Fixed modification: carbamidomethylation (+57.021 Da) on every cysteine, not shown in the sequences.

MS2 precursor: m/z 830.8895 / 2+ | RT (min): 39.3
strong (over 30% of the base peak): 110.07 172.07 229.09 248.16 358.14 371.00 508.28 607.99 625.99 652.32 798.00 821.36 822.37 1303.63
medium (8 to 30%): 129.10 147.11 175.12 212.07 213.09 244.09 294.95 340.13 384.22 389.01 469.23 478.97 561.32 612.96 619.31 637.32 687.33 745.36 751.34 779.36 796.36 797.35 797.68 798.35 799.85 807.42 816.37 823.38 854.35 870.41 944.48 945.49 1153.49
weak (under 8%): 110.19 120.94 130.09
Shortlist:
* NGGEPDFHAVEPYTK	0.99
Share of listed intensity explained: 61%; Bond coverage: 9 of 14; Protein match: Signal transducer and activator of transcription 1-alpha/beta (STAT1, P42224); Protein positions: 622-636; Species: Homo sapiens; Order taken from the database: N1-G2, P5-F7, A9-V10, P12-Y13
Matched peaks: 147.11 y1 | 248.16 y2 | 508.28 y4 | 637.32 y5 | 807.42 y7 | 944.48 y8 | 1303.63 y11 | 652.32 y11++ | 745.36 y13++ | 172.07 b2 | 229.09 b3 | 358.14 b4 | 854.35 b8 | 1153.49 b11 | 129.10 y1-H2O | 130.09 y1-NH3 | 619.31 y5-H2O | 212.07 b3-NH3 | 340.13 b4-H2O | 822.37 prec-NH3++ | 213.09 internal PD | 244.09 internal GGE | 110.07 Imm-H | 945.49 y8 isotope

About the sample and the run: The sample comes from Homo sapiens. These are HCD spectra.